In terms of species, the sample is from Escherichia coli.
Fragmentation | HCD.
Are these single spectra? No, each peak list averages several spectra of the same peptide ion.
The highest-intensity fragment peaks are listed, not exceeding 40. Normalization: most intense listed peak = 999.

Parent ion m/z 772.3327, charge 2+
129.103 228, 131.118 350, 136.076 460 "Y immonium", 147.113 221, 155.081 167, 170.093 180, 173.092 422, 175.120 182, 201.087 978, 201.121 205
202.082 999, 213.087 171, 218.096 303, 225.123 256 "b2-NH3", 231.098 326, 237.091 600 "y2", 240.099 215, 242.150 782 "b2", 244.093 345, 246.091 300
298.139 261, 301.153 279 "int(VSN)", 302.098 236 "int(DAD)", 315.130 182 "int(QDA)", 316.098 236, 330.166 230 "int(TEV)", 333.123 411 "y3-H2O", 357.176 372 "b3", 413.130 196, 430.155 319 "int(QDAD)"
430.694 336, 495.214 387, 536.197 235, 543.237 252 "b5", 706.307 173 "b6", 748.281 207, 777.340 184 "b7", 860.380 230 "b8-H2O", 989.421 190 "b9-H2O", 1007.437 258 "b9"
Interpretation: IQDADYATEVSNMS
Estimated probability: 99%
Elemental formula: C63H98N16O27S
Share of listed intensity explained: 42%
From protein: Flagellin (fliC, P04949)
Position in protein: 456-469
Protein's organism: Escherichia coli
Order taken from the database: I1-Q2, A4-D5, T8-E9, V10-N12, M13-S14